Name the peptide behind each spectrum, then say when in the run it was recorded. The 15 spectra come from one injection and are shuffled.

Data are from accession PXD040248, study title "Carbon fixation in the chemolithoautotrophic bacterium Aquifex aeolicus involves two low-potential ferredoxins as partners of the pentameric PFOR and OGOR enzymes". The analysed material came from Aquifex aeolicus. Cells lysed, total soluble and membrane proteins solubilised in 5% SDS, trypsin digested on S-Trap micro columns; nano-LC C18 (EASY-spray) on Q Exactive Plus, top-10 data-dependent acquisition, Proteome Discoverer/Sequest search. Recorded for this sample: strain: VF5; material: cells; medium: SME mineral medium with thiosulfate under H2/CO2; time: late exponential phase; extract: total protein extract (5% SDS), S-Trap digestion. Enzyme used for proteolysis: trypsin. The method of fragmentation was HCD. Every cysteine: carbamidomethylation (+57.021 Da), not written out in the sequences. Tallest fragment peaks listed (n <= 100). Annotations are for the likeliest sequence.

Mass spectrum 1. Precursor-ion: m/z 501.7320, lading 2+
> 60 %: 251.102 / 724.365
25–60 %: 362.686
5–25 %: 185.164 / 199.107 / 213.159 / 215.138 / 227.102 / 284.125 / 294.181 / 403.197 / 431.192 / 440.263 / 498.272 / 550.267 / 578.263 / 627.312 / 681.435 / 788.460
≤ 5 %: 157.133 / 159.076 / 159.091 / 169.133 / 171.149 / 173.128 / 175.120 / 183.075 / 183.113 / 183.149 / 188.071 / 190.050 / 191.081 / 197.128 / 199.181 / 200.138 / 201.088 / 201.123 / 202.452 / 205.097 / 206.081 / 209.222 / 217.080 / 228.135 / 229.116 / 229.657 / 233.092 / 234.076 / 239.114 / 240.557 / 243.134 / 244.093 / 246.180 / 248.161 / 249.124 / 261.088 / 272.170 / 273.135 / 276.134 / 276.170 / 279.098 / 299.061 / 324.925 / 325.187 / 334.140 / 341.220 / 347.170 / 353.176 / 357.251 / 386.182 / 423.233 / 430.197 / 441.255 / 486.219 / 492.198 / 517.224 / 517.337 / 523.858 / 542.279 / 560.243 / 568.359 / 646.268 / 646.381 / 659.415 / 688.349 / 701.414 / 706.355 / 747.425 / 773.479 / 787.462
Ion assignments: y2 +FK at 294.181, y3 +F at 441.255, y4 +G at 498.272, y5 +E at 627.312, y6 +P at 724.365, y6^2 at 362.686, b2 +DY at 279.098, y2-H2O at 276.170, y6-H2O at 706.355, b2-H2O at 261.088, a2 at 251.102, internal-PE-CO at 199.107, internal-GF at 205.097, internal-PE at 227.102, internal-PEG at 284.125, internal-EGF at 334.140, internal-PEGF at 431.192, internal-PEGFF at 578.263
Best candidate: DYPEGFFK - 99%
Recorded at 103.6 min

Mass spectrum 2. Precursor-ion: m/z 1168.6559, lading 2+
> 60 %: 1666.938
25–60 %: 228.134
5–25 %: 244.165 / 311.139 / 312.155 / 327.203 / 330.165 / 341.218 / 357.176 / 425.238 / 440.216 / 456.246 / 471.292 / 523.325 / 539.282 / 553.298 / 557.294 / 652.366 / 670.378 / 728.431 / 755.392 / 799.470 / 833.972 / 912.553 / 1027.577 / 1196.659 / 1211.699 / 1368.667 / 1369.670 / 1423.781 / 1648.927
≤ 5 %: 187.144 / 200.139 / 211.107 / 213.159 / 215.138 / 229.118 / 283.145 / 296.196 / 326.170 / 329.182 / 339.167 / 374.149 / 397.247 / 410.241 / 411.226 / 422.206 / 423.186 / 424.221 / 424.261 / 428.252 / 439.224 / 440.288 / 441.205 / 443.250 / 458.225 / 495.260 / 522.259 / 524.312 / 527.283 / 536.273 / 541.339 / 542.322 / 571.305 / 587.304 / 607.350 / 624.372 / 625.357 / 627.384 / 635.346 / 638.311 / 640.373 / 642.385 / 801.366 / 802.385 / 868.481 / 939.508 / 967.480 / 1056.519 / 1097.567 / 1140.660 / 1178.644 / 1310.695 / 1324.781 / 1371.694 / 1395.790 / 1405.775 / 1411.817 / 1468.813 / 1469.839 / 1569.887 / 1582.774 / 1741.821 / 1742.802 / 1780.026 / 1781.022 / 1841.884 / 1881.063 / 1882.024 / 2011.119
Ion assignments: y2 +PK at 244.165, y5 +GGI at 471.292, y7 +GV at 627.384, y8 +T at 728.431, y9 +A at 799.470, y10 +I at 912.553, y11 +D at 1027.577, y12 +L at 1140.660, y13 +A at 1211.699, y14 +L at 1324.781, y15 +S at 1411.817, y17 +TG at 1569.887, y18 +P at 1666.938, y18^2 at 833.972, y19 +I at 1780.026, y20 +T at 1881.063, b2 +VQ at 228.134, b3 +V at 327.203, b4 +E at 456.246, b5 +T at 557.294, b6 +I at 670.378, b8 +PT at 868.481, b12 at 1196.659, y4-NH3 at 397.247, y18-H2O at 1648.927, b2-NH3 at 211.107, b4-NH3 at 439.224, b5-H2O at 539.282, b6-H2O at 652.366, b12-H2O at 1178.644, a2 at 200.139, a4 at 428.252, a6 at 642.385, internal-TI-CO at 187.144, internal-TI at 215.138, internal-VE at 229.118, internal-VET-H2O at 312.155, internal-GSLA at 329.182, internal-VET at 330.165, internal-QVE-H2O at 339.167, internal-QVE at 357.176, internal-VETI at 443.250, internal-QVET at 458.225, internal-PTGSLA at 527.283, y19 M+1 at 1781.022
Best candidate: VQVETIPTGSLALDIATGVGGIPK - 99%
Another precursor seems to contribute: FYLAVCNVPEEVLYTNEFK (2+), giving b2 at 311.139, b3 at 424.221, b4 at 495.260, y5 at 638.311, y11 at 1368.667, y14 at 1741.821
Recorded at 140.1 min

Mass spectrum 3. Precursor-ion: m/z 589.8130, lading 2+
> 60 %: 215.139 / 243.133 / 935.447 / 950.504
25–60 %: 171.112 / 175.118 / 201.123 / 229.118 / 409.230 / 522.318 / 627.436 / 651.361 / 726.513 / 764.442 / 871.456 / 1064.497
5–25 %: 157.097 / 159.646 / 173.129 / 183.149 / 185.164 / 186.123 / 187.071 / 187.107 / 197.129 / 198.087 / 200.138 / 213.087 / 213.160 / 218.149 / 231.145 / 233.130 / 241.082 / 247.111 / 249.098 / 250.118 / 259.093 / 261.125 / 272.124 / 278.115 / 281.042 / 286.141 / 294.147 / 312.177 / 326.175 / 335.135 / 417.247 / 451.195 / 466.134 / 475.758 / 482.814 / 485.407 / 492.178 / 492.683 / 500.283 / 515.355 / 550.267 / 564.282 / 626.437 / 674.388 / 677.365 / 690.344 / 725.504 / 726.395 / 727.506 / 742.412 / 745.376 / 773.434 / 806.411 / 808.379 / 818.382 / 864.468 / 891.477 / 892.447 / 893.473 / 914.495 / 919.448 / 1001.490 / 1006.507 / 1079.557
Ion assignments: y1 +R at 175.118, y2 +H at 312.177, y3 +P at 409.230, y4 +L at 522.318, y5 +E at 651.361, y6 +L at 764.442, y7 +E at 893.473, y8 +G at 950.504, y8^2 at 475.758, y9 +E at 1079.557, b2 +VE at 229.118, b3 +G at 286.141, a2 at 201.123
Best candidate: VEGELELPHR - 99%
Recorded at 65.6 min

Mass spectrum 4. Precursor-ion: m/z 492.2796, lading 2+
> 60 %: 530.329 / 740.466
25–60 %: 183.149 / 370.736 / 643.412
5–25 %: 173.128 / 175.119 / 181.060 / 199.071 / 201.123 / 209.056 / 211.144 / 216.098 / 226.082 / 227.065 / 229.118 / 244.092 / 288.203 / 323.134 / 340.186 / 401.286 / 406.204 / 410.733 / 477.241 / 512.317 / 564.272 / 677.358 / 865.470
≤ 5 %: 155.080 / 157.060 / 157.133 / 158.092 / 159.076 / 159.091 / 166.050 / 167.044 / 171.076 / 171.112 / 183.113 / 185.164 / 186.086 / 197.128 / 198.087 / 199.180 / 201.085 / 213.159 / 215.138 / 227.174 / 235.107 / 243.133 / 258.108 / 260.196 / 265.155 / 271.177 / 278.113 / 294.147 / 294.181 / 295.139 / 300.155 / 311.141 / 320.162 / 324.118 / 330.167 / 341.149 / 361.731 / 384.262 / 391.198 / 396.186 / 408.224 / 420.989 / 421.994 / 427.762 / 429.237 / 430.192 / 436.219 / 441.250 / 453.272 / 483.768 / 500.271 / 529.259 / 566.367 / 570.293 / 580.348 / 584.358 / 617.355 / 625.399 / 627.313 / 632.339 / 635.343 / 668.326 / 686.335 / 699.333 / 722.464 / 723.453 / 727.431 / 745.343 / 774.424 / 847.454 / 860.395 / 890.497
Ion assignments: y1 +R at 175.119, y2 +L at 288.203, y3 +L at 401.286, y4 +E at 530.329, y5 +I at 643.412, y6 +P at 740.466, y6^2 at 370.736, y7^2 +N at 427.762, b2 +EN at 244.092, b3 +P at 341.149, y1-NH3 at 158.092, y2-NH3 at 271.177, y3-NH3 at 384.262, y4-H2O at 512.317, y5-H2O at 625.399, y6-H2O^2 at 361.731, b2-H2O at 226.082, b2-NH3 at 227.065, b3-H2O at 323.134, b3-NH3 at 324.118, b4-H2O at 436.219, a2 at 216.098, precursor-NH3^2 at 483.768, internal-PI-CO at 183.149, internal-LL-CO at 199.180, internal-PI at 211.144, internal-IE-CO at 215.138, internal-LL at 227.174, internal-IE at 243.133, internal-PIE at 340.186, internal-PIEL at 453.272
Best candidate: ENPIELLR - 99%
Another precursor seems to contribute: TVEVAEGILSAGSSR (3+), giving b2 at 201.123, b3 at 330.167, y4 at 406.204, b4 at 429.237, y5 at 477.241, b5 at 500.271, y6 at 564.272, y7 at 677.358, b7 at 686.335
Recorded at 103.9 min

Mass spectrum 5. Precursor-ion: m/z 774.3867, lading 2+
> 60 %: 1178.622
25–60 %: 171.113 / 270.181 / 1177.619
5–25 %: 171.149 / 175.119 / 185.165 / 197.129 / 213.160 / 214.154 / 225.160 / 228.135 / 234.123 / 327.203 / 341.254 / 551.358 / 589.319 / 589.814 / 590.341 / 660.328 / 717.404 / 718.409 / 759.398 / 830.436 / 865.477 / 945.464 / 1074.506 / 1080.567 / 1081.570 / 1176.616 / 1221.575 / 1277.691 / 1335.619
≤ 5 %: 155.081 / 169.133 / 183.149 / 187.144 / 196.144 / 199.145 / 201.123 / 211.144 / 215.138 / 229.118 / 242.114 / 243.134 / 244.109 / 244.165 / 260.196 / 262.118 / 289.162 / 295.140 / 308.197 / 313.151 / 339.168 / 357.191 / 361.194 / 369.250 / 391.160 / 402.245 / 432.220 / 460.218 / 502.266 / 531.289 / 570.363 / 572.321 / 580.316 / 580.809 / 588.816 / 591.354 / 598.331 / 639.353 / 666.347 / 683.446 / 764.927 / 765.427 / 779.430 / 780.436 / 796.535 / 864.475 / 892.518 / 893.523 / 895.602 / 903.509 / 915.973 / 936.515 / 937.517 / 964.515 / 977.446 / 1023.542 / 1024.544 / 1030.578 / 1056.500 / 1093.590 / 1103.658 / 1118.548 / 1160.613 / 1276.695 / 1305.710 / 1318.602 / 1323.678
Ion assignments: y1 +R at 175.119, y2 +N at 289.162, y3 +I at 402.245, y4 +E at 531.289, y5 +E at 660.328, y6 +V at 759.398, y7 +A at 830.436, y8 +D at 945.464, y9 +E at 1074.506, y10 +F at 1221.575, y11 +N at 1335.619, b2 +VL at 213.160, b3 +N at 327.203, y9-H2O at 1056.500, y11-NH3 at 1318.602, a2 at 185.165
Best candidate: VLNFEDAVEEINR - 99%
Another precursor seems to contribute: VAVVPGSAFGAPGFLR (2+), giving b2 at 171.113, b3 at 270.181, b4 at 369.250, y7 at 717.404, y8 at 864.475, y12 at 1176.616
Recorded at 130.8 min

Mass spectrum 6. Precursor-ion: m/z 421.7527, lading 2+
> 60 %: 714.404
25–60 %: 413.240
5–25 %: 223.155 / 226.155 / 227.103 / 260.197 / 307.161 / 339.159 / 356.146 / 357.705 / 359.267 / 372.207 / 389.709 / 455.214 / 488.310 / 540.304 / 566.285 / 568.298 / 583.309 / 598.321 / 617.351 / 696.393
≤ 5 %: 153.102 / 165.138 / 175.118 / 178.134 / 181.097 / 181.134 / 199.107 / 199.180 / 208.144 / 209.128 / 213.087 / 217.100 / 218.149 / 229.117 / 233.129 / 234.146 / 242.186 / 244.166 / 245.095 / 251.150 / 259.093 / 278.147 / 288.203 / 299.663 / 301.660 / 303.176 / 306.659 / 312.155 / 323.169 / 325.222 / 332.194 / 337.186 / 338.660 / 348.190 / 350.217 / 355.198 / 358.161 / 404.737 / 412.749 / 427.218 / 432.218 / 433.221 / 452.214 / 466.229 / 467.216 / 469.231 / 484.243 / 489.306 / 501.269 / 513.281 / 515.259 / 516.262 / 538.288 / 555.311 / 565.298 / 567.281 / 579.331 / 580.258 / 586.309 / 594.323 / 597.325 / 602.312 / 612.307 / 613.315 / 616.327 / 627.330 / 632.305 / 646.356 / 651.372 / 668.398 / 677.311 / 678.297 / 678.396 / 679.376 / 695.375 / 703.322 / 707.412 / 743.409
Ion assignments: y2 +LK at 260.197, y3 +V at 359.267, y4 +E at 488.310, y5 +E at 617.351, y6 +P at 714.404, y6^2 at 357.705, b2 +KP at 226.155, b3 +E at 355.198, b4 +E at 484.243, b5 +V at 583.309, b6 +L at 696.393, y2-H2O at 242.186, b2-H2O at 208.144, b2-NH3 at 209.128, b3-H2O at 337.186, b4-H2O at 466.229, b4-NH3 at 467.216, b5-H2O at 565.298, b5-NH3 at 566.285, a5 at 555.311, a6 at 668.398, precursor-H2O^2 at 412.749, precursor-NH3^2 at 413.240, internal-PE-CO at 199.107, internal-PE at 227.103, internal-EV at 229.117, internal-EE at 259.093, internal-PEE at 356.146, internal-EEV at 358.161, internal-PEEV at 455.214, internal-PEEVL at 568.298
Best candidate: KPEEVLK - 99%
Recorded at 17.2 min

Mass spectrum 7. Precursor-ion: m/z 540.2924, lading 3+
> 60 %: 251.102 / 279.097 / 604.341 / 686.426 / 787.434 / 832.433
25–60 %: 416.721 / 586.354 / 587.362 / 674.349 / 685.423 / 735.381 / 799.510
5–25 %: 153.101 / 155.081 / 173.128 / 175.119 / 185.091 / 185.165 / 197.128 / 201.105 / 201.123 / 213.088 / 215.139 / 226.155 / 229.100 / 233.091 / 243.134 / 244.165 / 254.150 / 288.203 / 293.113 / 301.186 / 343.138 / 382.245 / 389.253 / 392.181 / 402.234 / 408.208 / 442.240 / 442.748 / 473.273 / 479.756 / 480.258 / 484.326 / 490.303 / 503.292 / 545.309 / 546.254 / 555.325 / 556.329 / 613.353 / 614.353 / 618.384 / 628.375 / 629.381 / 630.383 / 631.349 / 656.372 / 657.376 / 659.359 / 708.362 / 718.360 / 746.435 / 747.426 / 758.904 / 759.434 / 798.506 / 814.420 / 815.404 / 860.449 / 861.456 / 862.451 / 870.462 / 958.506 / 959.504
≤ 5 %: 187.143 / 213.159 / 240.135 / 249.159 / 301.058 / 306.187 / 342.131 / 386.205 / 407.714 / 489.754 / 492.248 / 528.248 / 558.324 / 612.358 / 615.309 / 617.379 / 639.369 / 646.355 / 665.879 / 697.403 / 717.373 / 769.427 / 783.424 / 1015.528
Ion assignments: y1 +R at 175.119, y2 +L at 288.203, y3 +T at 389.253, y4 +T at 490.303, y5 +N at 604.341, y6 +M at 735.381, y7 +P at 832.433, y7^2 at 416.721, b2 +KP at 226.155, b4 +GV at 382.245, b5 +Y at 545.309, b6 +E at 674.349, b7 +L at 787.434, b8^2 +P at 442.748, b9 +M at 1015.528, y4-NH3 at 473.273, y6-H2O at 717.373, y6-NH3 at 718.360, y7-H2O at 814.420, y7-NH3 at 815.404, y7-H2O^2 at 407.714, y7-NH3^2 at 408.208, b7-H2O at 769.427, a6 at 646.355, internal-PGV at 254.150, internal-VYE at 392.181, internal-PGVYE at 546.254
Best candidate: KPGVYELPMNTTLR - 99%
Recorded at 95.6 min

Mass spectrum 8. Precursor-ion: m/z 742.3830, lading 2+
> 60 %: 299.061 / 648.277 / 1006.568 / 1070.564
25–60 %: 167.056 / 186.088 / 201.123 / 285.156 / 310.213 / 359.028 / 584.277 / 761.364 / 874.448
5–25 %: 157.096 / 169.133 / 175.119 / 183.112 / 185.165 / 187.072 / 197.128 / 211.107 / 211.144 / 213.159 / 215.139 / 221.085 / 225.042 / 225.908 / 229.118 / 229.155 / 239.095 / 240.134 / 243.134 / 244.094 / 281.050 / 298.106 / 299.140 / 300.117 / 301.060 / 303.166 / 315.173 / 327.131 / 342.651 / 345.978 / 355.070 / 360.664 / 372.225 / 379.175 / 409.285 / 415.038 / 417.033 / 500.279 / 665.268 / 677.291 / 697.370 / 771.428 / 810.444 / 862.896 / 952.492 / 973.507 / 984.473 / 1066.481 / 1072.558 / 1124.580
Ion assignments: y1 +R at 175.119, y3 +M(ox)G at 379.175, y6 +PGD at 648.277, y7 +I at 761.364, y8 +I at 874.448, y9 +V at 973.507, y10 +P at 1070.564, b2 +EV at 229.118, y6-CH4SO at 584.277, y8-CH4SO at 810.444, y10-CH4SO at 1006.568, b2-H2O at 211.107, a2 at 201.123, internal-VGQ at 285.156, internal-PVI at 310.213
Best candidate: EVGQPVIIPGDM(ox)GR - 99%
Recorded at 96.3 min

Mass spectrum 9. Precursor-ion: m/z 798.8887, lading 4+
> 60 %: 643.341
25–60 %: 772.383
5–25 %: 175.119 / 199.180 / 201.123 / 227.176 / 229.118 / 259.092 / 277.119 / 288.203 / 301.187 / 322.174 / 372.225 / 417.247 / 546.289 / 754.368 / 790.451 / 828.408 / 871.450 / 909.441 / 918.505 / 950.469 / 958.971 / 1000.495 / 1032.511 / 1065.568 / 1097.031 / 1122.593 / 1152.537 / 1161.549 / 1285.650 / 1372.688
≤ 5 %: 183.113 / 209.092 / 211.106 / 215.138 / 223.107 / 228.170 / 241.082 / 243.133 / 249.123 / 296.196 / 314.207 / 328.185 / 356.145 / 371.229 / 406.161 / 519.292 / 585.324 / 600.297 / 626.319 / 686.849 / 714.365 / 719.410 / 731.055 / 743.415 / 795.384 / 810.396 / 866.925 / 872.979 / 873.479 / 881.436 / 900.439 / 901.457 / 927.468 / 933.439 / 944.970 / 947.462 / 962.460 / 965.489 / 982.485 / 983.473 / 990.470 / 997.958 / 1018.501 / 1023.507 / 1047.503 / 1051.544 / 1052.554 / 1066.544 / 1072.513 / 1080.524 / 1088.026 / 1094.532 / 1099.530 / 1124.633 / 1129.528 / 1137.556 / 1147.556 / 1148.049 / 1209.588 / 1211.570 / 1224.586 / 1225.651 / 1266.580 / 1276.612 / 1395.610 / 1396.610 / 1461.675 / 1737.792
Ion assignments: y1 +R at 175.119, y2 +L at 288.203, y3 +E at 417.247, y4 +E at 546.289, y5 +P at 643.341, y5^2 at 322.174, y6 +E at 772.383, y7 +V at 871.450, y8 +E at 1000.495, y9 +E at 1129.528, y10 +F at 1276.612, y17^2 at 1047.503, b2 +EV at 229.118, b3 +V at 328.185, b5 +KE at 585.324, b6 +E at 714.365, b7 +N at 828.408, b8 +V at 927.468, b10 +GD at 1099.530, b16^2 at 909.441, b17^2 +V at 958.971, b18^2 +F at 1032.511, b19^2 +E at 1097.031, b20^2 +E at 1161.549, y5-NH3 at 626.319, y6-H2O at 754.368, y8-H2O at 982.485, y8-NH3 at 983.473, b2-H2O at 211.106, b7-H2O at 810.396, b16-H2O^2 at 900.439, b17-NH3^2 at 950.469, b18-H2O^2 at 1023.507, b19-H2O^2 at 1088.026, b20-H2O^2 at 1152.537, a2 at 201.123, internal-TL at 215.138, internal-VK at 228.170, internal-EE-H2O at 241.082, internal-EL at 243.133, internal-FT at 249.123, internal-EE at 259.092, internal-FE at 277.119, internal-EPE at 356.145, internal-FEE at 406.161
Best candidate: EVVKEENVGDFTLHYGVFEEVEPEELR - 99%
Recorded at 132.4 min

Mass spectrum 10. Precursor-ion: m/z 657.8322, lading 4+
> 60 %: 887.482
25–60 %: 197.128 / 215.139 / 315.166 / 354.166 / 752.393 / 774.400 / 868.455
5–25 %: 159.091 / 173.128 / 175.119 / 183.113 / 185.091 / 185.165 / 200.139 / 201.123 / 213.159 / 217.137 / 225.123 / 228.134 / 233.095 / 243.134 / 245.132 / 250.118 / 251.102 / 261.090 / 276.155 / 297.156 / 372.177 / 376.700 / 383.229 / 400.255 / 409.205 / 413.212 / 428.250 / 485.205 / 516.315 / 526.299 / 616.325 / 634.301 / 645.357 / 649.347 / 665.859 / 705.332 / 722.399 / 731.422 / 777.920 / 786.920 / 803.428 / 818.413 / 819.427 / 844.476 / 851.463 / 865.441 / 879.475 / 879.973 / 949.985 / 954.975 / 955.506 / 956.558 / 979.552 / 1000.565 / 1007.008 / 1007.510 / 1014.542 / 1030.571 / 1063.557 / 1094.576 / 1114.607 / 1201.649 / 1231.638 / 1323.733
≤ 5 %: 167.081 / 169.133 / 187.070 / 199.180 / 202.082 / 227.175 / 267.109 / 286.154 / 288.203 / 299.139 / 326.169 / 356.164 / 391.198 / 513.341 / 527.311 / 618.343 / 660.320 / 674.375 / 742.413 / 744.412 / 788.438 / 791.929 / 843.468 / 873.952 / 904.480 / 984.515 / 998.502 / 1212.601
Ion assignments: y2 +EK at 276.155, y3 +H at 413.212, y4 +I at 526.299, y6 +PE at 752.393, y6^2 at 376.700, y7 +V at 851.463, y8 +K at 979.552, y9 +D at 1094.576, y10 +H at 1231.638, y10^2 at 616.325, y11^2 +V at 665.859, y12^2 +L at 722.399, y13^2 +E at 786.920, y14^2 +Y at 868.455, y15^2 +Y at 949.985, y16^2 +N at 1007.008, y17^2 +L at 1063.557, b2 +EL at 243.134, b3 +E at 372.177, y13-H2O^2 at 777.920, y16-NH3^2 at 998.502, b2-H2O at 225.123, b3-H2O at 354.166, b4-H2O at 485.205, a2 at 215.139, internal-VPE at 326.169, internal-LNY at 391.198, y16^2 M+1 at 1007.510
Best candidate: ELEMLNYYELVHDKVPEIHEK - 99%
Recorded at 128.7 min

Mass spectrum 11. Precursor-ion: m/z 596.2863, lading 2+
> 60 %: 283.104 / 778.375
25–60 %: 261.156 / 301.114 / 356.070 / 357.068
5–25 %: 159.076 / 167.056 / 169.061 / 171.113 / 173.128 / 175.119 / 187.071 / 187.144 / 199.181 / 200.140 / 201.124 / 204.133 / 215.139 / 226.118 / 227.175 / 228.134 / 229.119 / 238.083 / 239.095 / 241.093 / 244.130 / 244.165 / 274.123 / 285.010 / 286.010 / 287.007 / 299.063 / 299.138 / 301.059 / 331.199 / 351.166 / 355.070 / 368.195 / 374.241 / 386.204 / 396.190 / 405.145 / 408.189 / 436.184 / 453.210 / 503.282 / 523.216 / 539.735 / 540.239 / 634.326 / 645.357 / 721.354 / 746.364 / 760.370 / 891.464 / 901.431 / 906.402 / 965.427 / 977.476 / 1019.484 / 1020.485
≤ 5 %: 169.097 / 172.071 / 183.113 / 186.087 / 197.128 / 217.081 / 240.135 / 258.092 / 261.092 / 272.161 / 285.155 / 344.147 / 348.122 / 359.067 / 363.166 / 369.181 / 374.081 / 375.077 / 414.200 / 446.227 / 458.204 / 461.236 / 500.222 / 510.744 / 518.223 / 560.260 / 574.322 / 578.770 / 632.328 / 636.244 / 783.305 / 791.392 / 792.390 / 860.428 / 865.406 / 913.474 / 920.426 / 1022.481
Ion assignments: y2 +NK at 261.156, y3 +L at 374.241, y4 +E at 503.282, y5 +M at 634.326, y6 +S at 721.354, y7 +G at 778.375, y8 +L at 891.464, b2 +EG at 187.071, b3 +N at 301.114, b4 +L at 414.200, y2-NH3 at 244.130, y7-H2O at 760.370, b2-H2O at 169.061, b3-H2O at 283.104, b4-H2O at 396.190, b5-H2O at 453.210, b6-H2O at 540.239, a2 at 159.076, a4 at 386.204, internal-GNL at 285.155, internal-SME at 348.122, internal-GSME at 405.145
Best candidate: EGNLGSMELNK - 99%
Another precursor seems to contribute: GILCNSVDSPK (2+), giving b2 at 171.113, y2 at 244.165, y3 at 331.199, y4 at 446.227, y6 at 632.328, y7 at 746.364, y8 at 906.402, y9 at 1019.484
Recorded at 64.8 min

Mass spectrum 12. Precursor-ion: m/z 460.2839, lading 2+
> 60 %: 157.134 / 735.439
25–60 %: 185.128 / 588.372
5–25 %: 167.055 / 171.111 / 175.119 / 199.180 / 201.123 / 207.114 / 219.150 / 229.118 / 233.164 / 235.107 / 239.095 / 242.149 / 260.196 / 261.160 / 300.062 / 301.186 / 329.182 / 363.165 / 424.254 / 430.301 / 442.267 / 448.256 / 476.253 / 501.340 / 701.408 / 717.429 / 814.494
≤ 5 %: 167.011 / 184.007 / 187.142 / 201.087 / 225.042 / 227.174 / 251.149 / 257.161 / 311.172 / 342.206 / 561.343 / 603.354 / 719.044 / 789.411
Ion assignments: y2 +LK at 260.196, y4 +GL at 430.301, y5 +A at 501.340, y6 +S at 588.372, y7 +F at 735.439, b2 +AL at 185.128, y7-H2O at 717.429, a2 at 157.134, internal-GL at 171.111, internal-LL-CO at 199.180, internal-FS-CO at 207.114, internal-LL at 227.174, internal-LF-CO at 233.164, internal-FS at 235.107, internal-AGL at 242.149, internal-LF at 261.160, internal-SAGL at 329.182, internal-FSAG at 363.165
Best candidate: ALFSAGLLK - 99%
Recorded at 112.1 min

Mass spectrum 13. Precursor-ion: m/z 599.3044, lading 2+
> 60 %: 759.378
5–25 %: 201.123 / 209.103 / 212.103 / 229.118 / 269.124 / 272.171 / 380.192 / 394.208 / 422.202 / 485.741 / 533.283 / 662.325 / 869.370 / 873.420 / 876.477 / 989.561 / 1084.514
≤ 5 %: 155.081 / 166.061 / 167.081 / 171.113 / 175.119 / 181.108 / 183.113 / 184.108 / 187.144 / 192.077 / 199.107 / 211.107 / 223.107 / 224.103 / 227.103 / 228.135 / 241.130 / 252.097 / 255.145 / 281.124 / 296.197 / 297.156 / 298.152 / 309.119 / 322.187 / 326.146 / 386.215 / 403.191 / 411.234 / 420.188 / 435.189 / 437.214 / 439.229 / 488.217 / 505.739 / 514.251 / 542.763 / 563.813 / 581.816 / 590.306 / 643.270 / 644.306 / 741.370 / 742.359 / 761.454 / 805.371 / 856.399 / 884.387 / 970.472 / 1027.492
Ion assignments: y1 +R at 175.119, y2 +P at 272.171, y3 +N at 386.215, y4 +F at 533.283, y5 +E at 662.325, y6 +P at 759.378, y6^2 at 380.192, y7 +N at 873.420, y7^2 at 437.214, y8 +P at 970.472, y8^2 at 485.741, y9 +G at 1027.492, y9^2 at 514.251, y10 +G at 1084.514, y10^2 at 542.763, b2 +LG at 171.113, b3 +G at 228.135, b5 +PN at 439.229, y2-NH3 at 255.145, y6-H2O at 741.370, y7-NH3 at 856.399, y9-NH3^2 at 505.739, b5-NH3 at 422.202, a5 at 411.234, internal-GP at 155.081, internal-PN-CO at 184.108, internal-PE-CO at 199.107, internal-PN at 212.103, internal-PE at 227.103, internal-GPN at 269.124, internal-GGPN at 326.146, internal-NPEF at 488.217
Best candidate: LGGPNPEFNPR - 99%
Recorded at 67.3 min

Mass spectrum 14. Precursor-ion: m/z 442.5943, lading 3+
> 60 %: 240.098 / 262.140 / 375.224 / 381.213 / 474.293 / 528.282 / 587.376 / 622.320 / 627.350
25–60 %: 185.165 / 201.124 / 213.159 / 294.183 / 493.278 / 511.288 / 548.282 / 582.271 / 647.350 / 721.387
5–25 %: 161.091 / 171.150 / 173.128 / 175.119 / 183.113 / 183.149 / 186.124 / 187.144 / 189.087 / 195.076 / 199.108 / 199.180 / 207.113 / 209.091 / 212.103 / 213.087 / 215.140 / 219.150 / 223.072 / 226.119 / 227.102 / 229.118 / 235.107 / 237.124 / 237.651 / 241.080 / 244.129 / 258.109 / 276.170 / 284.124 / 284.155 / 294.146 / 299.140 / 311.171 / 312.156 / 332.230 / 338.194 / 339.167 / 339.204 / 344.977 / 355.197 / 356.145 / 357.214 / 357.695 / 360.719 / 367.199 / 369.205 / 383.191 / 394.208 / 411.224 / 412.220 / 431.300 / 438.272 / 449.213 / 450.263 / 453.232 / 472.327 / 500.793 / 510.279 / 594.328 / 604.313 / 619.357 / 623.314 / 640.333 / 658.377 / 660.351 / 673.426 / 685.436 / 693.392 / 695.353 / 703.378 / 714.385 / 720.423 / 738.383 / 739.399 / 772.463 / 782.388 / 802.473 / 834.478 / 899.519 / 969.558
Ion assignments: y2 +DK at 262.140, y3 +I at 375.224, y4 +V at 474.293, y4^2 at 237.651, y5 +L at 587.376, y9 at 969.558, b2 +EV at 229.118, b3 +K at 357.214, b5 +PG at 511.288, b6 +E at 640.333, b7 +V at 739.399, y2-H2O at 244.129, b3-H2O at 339.204, b5-H2O at 493.278, b6-H2O at 622.320, b6-NH3^2 at 312.156, b7-H2O at 721.387, b8-H2O at 834.478, a2 at 201.124, internal-PGE at 284.124, internal-PGEV at 383.191, internal-KPGE at 412.220
Best candidate: EVKPGEVLVIDK - 99%
Recorded at 77.5 min

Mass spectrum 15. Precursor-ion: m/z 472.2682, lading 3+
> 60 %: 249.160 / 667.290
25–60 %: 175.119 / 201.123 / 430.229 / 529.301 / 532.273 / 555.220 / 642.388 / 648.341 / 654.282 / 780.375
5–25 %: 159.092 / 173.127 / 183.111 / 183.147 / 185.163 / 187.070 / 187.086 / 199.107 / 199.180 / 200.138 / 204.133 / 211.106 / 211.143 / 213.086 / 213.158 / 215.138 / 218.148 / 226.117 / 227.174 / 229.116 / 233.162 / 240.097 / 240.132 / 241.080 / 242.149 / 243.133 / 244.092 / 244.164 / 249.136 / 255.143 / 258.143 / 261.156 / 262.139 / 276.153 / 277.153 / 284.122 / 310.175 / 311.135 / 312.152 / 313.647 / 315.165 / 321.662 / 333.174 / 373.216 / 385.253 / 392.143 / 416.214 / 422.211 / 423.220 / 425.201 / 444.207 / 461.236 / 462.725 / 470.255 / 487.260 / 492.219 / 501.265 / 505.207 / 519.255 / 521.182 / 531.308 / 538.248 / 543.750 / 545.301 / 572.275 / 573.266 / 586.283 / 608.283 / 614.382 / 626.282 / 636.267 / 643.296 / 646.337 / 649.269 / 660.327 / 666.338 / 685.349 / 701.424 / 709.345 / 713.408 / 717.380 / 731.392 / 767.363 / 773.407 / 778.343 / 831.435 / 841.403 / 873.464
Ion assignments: y2 +GK at 204.133, y3 +E at 333.174, y4 +Q at 461.236, y5 +A at 532.273, y6 +Q at 660.327, y7 +L at 773.407, b2 +KA at 200.138, b4 +ES at 416.214, b5 +L at 529.301, b6 +L at 642.388, y3-H2O at 315.165, y4-NH3 at 444.207, y6-NH3 at 643.296, y6-H2O^2 at 321.662, b2-NH3 at 183.111, b3-NH3 at 312.152, a6 at 614.382
Best candidate: KAESLLLQAQEGK - 99%
Recorded at 62.4 min